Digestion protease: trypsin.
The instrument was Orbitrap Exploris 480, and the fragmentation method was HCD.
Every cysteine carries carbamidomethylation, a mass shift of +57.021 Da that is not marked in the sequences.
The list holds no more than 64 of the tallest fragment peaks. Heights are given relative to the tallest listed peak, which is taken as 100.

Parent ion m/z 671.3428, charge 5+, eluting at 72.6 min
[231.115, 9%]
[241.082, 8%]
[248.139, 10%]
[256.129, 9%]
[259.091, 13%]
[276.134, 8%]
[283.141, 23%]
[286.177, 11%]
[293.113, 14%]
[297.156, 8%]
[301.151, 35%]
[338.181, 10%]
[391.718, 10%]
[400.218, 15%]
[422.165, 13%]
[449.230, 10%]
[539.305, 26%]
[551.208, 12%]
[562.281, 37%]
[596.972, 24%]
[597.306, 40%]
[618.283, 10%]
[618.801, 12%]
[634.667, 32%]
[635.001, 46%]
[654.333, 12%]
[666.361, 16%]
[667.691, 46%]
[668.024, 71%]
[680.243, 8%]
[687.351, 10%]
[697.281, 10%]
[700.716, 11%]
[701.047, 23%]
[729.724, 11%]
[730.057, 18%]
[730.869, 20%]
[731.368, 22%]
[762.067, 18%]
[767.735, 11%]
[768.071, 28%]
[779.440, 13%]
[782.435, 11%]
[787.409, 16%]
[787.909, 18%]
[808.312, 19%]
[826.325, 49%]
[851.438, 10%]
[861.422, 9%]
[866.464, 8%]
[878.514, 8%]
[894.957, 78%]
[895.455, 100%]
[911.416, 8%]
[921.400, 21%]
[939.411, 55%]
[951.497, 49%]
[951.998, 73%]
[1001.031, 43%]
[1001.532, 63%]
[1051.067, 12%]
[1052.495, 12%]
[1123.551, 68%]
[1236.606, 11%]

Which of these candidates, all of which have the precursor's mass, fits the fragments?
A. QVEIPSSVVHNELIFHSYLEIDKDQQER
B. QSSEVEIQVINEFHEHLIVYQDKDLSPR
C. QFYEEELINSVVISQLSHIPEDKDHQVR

C, i.e. QFYEEELINSVVISQLSHIPEDKDHQVR. Matching the b and y ions to the spectrum gives 1 for A, 0 for B and 25 for C.

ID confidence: confident
Ion assignments: 895.455 y15(2+) 13C, 894.957 y15(2+), 951.998 y16(2+) 13C, 668.024 y17(3+) 13C, 1123.551 y9, 1001.532 y17(2+) 13C, 939.411 b7, 826.325 b6, 951.497 y16(2+), 667.691 y17(3+), 635.001 y16(3+) 13C, 1001.031 y17(2+), 597.306 y15(3+) 13C, 562.281 y9(2+), 301.151 internal-NSV, 634.667 y16(3+), 768.071 y20(3+) 13C, 539.305 y4, 596.972 y15(3+), 283.141 internal-NSV-H2O, 701.047 y18(3+) 13C, 731.368 y12(2+) 13C, 921.400 b7-H2O, 730.869 y12(2+), 808.312 b6-H2O, 787.909 y13(2+) 13C, 730.057 y19(3+) 13C, 787.409 y13(2+), 400.218 internal-NSVV, 293.113 internal-YE, 259.091 internal-EE, 654.333 y5, 1052.495 b8, 729.724 y19(3+), 767.735 y20(3+), 700.716 y18(3+), 286.177 internal-SVV, 782.435 y6, 851.438 y14(2+), 687.351 y11(2+), 449.230 y7(2+), 697.281 b5, 391.718 y6(2+), 248.139 a2, 338.181 internal-LSH, 911.416 a7, 276.134 b2, 241.082 internal-EE-H2O